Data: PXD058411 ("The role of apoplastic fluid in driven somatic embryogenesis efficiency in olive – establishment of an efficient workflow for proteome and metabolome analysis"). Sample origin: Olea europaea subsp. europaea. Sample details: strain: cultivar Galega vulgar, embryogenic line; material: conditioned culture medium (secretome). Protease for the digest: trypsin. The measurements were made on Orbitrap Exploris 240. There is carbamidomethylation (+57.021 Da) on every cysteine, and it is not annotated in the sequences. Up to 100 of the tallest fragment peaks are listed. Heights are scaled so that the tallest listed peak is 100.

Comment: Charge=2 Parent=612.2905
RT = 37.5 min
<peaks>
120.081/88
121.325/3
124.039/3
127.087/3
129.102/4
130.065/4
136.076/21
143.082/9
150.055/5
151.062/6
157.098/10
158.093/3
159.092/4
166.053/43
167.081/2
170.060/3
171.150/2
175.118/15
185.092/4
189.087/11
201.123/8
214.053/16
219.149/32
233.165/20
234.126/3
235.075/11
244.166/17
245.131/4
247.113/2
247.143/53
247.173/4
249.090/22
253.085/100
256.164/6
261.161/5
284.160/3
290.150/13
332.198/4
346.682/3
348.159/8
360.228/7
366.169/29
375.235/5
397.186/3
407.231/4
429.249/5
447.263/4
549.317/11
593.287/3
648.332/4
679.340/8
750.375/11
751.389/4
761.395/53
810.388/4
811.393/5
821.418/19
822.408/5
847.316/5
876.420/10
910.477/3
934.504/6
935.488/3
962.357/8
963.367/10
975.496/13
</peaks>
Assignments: [(175.12, "y1 +R"), (549.32, "y4 +NLF"), (761.40, "y6 +PD"), (876.42, "y7 +D"), (975.50, "y8 +V"), (249.09, "b2 +TM(+15.99)"), (348.16, "b3 +V"), (158.09, "y1-NH3"), (185.09, "b2-CH4SO"), (284.16, "b3-CH4SO"), (120.08, "imm(F)")]
Ranking:
#1 TM(+15.99)VDPDNLFR [high]
PTMs: oxidation on M2; Theoretical neutral mass: 1222.5652 Da; Precursor mass error: +1.0 ppm; Share of listed intensity explained: 28%; Backbone bonds with an ion: 5 of 9; Protein: Berberine bridge enzyme-like 21 (OLEA9_A087760, A0A8S0TPM4); Position in protein: 505-514; Taxon: Olea europaea; Order not shown by the fragments: T1-M2, P5-D6, N7-F9